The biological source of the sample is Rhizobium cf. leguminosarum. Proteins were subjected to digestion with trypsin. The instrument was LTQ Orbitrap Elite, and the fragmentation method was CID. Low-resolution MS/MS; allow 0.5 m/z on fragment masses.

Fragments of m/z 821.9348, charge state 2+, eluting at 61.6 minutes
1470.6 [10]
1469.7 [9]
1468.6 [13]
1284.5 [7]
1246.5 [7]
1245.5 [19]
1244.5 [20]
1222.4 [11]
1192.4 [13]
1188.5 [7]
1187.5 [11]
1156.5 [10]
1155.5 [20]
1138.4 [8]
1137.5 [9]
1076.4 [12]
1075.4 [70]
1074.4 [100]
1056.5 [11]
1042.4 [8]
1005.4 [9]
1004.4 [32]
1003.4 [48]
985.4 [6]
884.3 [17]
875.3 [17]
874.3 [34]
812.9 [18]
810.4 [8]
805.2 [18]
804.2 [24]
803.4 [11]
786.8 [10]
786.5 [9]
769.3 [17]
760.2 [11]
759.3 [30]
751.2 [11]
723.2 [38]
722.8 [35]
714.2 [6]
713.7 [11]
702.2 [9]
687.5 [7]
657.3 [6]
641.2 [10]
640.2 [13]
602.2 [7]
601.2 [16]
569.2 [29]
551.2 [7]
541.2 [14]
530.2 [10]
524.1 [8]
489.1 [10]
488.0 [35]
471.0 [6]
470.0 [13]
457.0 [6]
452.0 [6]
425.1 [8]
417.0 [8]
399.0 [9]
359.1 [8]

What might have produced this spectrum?
VVAEGIAEDGTIEAIR
Assignment confidence: 0.99

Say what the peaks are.
ion	m/z
y3	359.1
b4	399.0
y4	488.0
y4 M+1	489.1
a6	541.2
b6-18	551.2
b6	569.2
y5	601.2
y5 M+1	602.2
b7	640.2
y13(2+)	687.5
y6	702.2
y14-18(2+)	713.7
y14(2+)	723.2
y7	759.3
y7 M+1	760.2
b8	769.3
p-18(2+)	812.9
y8	874.3
y8 M+1	875.3
b9	884.3
y9-18	985.4
y9	1003.4
y9 M+1	1004.4
b11	1042.4
y10-18	1056.5
y10	1074.4
y10 M+1	1075.4
b12-18	1137.5
b12-18 M+1	1138.4
b12	1155.5
b12 M+1	1156.5
y11	1187.5
y11 M+1	1188.5
y12	1244.5
y12 M+1	1245.5
b13	1284.5
b15	1468.6
b15 M+1	1469.7